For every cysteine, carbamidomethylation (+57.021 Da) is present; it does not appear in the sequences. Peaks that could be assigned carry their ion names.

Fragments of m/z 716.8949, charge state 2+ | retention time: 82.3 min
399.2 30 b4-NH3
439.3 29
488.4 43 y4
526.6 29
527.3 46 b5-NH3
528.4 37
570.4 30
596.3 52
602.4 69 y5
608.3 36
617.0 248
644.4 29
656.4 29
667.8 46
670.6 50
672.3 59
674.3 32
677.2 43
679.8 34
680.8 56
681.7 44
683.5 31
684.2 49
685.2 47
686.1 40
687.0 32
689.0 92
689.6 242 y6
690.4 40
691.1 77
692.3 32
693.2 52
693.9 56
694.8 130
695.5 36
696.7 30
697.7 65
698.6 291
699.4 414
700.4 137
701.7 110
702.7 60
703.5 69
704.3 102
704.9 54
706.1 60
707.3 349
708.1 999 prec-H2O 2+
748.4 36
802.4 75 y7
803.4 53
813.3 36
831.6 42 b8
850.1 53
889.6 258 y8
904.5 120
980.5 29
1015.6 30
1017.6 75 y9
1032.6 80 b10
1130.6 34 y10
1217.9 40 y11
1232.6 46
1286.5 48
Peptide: QSSLQSLSNSLIR (99%)
PTMs: none
Calculated mass: 1431.7682 Da
Precursor error: +4.9 ppm
Bonds covered: 9 of 12
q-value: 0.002
From protein: DNA repair protein RAD50 (RAD50, P12753)
Position in protein: 334-346
Protein's organism: Saccharomyces cerevisiae
Precursor neutral mass: 1431.775 Da
Residues the ladder does not order: Q1-S2, L11-R13

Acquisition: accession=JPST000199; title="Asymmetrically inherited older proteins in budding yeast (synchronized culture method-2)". The sample was prepared from Saccharomyces cerevisiae. Proteolysis: trypsin. Instrument | LTQ Orbitrap. Fragment masses are of low resolution, good to about 0.5 m/z.